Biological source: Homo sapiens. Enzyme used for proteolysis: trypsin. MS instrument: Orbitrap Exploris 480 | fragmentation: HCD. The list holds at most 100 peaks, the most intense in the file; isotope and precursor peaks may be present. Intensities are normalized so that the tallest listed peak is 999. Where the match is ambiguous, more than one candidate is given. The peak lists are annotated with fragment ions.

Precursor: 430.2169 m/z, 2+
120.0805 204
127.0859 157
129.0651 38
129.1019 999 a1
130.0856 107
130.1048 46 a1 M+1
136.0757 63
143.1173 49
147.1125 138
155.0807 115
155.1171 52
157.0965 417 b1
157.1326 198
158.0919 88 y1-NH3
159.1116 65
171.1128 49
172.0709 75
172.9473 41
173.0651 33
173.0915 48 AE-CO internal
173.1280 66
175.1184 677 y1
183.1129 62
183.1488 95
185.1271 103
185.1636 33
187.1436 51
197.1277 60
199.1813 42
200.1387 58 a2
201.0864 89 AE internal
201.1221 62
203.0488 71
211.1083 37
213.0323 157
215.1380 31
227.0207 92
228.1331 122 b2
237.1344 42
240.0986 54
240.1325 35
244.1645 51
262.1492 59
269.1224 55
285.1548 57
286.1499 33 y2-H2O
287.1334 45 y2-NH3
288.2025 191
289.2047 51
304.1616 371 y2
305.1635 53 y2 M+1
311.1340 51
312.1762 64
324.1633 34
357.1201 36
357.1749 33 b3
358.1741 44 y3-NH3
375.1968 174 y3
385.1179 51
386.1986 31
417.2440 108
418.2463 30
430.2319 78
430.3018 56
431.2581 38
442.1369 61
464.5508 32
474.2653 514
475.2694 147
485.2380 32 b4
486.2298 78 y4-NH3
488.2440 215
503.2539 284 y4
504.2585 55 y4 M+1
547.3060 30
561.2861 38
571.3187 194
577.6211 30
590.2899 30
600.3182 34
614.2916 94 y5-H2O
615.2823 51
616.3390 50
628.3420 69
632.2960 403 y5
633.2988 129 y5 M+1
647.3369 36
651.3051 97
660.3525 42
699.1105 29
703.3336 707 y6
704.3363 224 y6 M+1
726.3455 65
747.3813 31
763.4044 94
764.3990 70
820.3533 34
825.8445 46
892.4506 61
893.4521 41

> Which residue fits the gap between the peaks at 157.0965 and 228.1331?
The peaks are 71.0366 apart, matching alanine (A) with residue mass 71.0371.

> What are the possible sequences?
#1 [+43.0058]-LAEQAER - very likely

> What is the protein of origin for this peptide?
14-3-3 protein eta (YWHAH, Q04917), residues 13 to 19 (not unique: other genes encoding it, 6).

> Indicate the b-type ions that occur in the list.
b1, b2, b3 and b4.

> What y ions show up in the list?
y1, y2, y3, y4, y5 and y6.

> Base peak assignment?
At m/z 129.1019: a1, corresponding to the first residue (L), charge 1+, minus CO.